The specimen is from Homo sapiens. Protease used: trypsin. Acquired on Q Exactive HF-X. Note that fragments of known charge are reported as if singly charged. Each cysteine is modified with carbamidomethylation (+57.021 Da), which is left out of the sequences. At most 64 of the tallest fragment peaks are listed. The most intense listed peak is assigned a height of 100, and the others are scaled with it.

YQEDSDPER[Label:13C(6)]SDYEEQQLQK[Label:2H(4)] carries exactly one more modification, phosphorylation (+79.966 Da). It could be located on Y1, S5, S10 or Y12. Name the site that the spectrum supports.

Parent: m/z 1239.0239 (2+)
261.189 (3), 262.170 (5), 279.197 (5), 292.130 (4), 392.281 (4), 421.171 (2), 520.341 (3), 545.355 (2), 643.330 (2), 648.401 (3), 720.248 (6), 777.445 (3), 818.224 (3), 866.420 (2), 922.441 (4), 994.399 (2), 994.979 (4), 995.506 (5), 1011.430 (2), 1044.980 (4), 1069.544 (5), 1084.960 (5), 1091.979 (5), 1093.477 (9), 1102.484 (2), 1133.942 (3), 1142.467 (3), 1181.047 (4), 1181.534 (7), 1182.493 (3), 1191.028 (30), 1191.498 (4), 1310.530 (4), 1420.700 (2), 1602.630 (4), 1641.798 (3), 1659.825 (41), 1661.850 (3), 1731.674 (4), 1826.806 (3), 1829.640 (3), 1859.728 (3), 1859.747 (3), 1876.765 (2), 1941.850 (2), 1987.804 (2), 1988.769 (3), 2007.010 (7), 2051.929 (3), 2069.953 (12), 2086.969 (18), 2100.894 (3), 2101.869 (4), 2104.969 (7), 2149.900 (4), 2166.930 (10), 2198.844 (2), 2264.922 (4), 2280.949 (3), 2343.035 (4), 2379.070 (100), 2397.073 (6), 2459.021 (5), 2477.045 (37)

YQEDS[Phospho]DPER[Label:13C(6)]SDYEEQQLQK[Label:2H(4)], modified at S5. Ion(s) b2 at 292.130, y17++ at 1093.477 and y15 at 1941.850: match for S5, no match for Y1. The assignment to S5 agrees with b6 at 818.224 and y13 at 1659.825, while the assignment to S10 does not. S5, not Y12, is consistent with b6 at 818.224, y8 at 1069.544 and y13 at 1659.825.

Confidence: secure
Peak assignments:
m/z 261.189: y2-H2O
m/z 262.170: y2-NH3
m/z 279.197: y2
m/z 292.130: b2
m/z 392.281: y3
m/z 421.171: b3
m/z 520.341: y4
m/z 648.401: y5
m/z 720.248: b6-H3PO4
m/z 777.445: y6
m/z 818.224: b6
m/z 922.441: y15-H3PO4++
m/z 994.399: b16-H3PO4++
m/z 1069.544: y8
m/z 1084.960: y17-NH3++
m/z 1093.477: y17++
m/z 1310.530: b11-H3PO4
m/z 1602.630: b13-H3PO4
m/z 1641.798: y13-H2O
m/z 1659.825: y13
m/z 1731.674: b14-H3PO4
m/z 1829.640: b14
m/z 1859.728: b15-H3PO4
m/z 1941.850: y15
m/z 1987.804: b16-H3PO4
m/z 2100.894: b17-H3PO4
m/z 2198.844: b17
m/z 2477.045: precursor